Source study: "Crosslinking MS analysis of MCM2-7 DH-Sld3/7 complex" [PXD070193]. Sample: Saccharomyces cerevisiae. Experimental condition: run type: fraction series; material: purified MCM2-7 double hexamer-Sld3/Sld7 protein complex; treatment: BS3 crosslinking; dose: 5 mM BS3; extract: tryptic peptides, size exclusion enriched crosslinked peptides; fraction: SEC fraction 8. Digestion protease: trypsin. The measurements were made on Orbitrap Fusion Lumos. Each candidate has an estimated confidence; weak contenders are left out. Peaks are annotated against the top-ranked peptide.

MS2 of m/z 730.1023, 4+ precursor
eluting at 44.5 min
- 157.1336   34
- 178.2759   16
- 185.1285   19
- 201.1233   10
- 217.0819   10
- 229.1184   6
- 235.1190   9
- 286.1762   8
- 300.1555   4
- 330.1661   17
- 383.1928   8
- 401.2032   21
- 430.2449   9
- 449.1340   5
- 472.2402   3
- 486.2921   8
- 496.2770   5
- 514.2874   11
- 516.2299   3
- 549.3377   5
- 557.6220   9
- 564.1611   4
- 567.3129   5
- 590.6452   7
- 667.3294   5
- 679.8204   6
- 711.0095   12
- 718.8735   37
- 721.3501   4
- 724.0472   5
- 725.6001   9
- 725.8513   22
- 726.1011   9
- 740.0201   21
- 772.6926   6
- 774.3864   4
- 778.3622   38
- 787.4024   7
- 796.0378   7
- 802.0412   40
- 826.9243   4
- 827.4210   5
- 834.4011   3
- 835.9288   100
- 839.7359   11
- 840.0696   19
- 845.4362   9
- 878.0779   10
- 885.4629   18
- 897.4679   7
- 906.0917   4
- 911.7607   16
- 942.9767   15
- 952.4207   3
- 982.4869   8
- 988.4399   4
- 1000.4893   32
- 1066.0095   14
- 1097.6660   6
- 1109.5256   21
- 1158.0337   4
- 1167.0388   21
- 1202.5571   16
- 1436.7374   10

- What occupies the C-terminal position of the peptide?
  K (lysine).

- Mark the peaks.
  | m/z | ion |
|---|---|
| 430.2449 | y3 +PWK |
| 897.4679 | y7 |
| 1436.7374 | y13 |
| 718.8735 | y13^2 |
| 787.4024 | y14^2 +H |
| 835.9288 | y15^2 +P |
| 557.6220 | y15^3 |
| 885.4629 | y16^2 +V |
| 590.6452 | y16^3 |
| 942.9767 | y17^2 +D |
| 1000.4893 | y18^2 +D |
| 667.3294 | y18^3 |
| 1066.0095 | y19^2 +M |
| 711.0095 | y19^3 |
| 1109.5256 | y20^2 +S |
| 740.0201 | y20^3 |
| 1167.0388 | y21^2 +D |
| 778.3622 | y21^3 |
| 1202.5571 | y22^2 +A |
| 802.0412 | y22^3 |
| 839.7359 | y23^3 +L |
| 878.0779 | y24^3 +D |
| 911.7607 | y25^3 +T |
| 185.1285 | b2 +AL |
| 286.1762 | b3 +T |
| 401.2032 | b4 +D |
| 514.2874 | b5 +L |
| 826.9243 | y15-H2O^2 |
| 827.4210 | y15-NH3^2 |
| 1158.0337 | y21-H2O^2 |
| 383.1928 | b4-H2O |
| 496.2770 | b5-H2O |
| 952.4207 | b19-H2O^2 |
| 157.1336 | a2 |
| 486.2921 | a5 |
| 725.6001 | p-H2O^4 |
| 725.8513 | p-NH3^4 |
| 201.1233 | int DL-CO |
| 217.0819 | int TD |
| 229.1184 | int DL |
| 235.1190 | int PH |
| 300.1555 | int DLA |
| 330.1661 | int LTD |
| 449.1340 | int DSMD |
| 726.1011 | p-NH3^4 isotope |
| 840.0696 | y23^3 isotope |

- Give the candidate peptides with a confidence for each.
  ALTDLADSMDDVPHPNASAVSSRHPWK - 0.99

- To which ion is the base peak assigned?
  Assignment for m/z 835.9288: y15^2, i.e. the last 15 residues (PHPNASAVSSRHPWK), charge 2+.

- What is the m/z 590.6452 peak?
  At m/z 590.6452 the ion is y16^3, which denotes the last 16 residues (VPHPNASAVSSRHPWK), charge 3+.